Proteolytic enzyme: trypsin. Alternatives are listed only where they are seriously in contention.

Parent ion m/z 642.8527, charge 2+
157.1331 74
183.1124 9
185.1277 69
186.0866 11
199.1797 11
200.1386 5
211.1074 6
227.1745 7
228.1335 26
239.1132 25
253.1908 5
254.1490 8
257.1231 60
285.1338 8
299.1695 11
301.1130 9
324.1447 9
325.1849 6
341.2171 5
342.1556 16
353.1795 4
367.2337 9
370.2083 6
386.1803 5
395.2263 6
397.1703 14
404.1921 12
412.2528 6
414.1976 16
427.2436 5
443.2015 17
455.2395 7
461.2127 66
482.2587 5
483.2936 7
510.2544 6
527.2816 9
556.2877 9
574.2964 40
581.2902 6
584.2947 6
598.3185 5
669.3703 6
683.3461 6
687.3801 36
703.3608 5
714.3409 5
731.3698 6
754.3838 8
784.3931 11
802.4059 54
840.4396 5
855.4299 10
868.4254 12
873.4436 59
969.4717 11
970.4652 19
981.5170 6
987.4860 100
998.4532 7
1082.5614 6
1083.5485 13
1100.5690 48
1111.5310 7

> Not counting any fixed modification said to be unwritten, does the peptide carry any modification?
Negative.

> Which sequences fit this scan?
ALLNADLIGFHT (99%)

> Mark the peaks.
y9 = 987.4860; a2 = 157.1331; b2 = 185.1277; y4 = 461.2127; y2 = 257.1231; y8 = 873.4436; y7 = 802.4059; y10 = 1100.5690; y5 = 574.2964; y6 = 687.3801; internal LN = 228.1335; y2-H2O = 239.1132; y9-NH3 = 970.4652; y4-H2O = 443.2015; internal GFH = 342.1556; internal LNAD = 414.1976; y10-NH3 = 1083.5485; y3 = 404.1921; y7-H2O = 784.3931; y9-H2O = 969.4717; internal LNA = 299.1695; internal LL-CO = 199.1797; internal NA = 186.0866; y8-H2O = 855.4299; y5-H2O = 556.2877; internal NAD = 301.1130; internal FH = 285.1338; internal LL = 227.1745; internal IGFH = 455.2395; b5 = 483.2936; y6-H2O = 669.3703; y10-H2O = 1082.5614; b4 = 412.2528; b4-NH3 = 395.2263; b6-NH3 = 581.2902; internal LN-CO = 200.1386; y3-H2O = 386.1803; b6 = 598.3185; internal LLN = 341.2171

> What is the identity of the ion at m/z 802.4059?
The peak at m/z 802.4059 is the ion y7, which here means the last 7 residues (DLIGFHT), charge 1+.

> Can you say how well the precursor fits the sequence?
We calculate m/z 642.8510, so the error is +2.7 ppm.

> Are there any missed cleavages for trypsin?
Missed cleavages: none.

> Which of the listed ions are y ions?
y2, y3, y4, y5, y6, y7, y8, y9 and y10.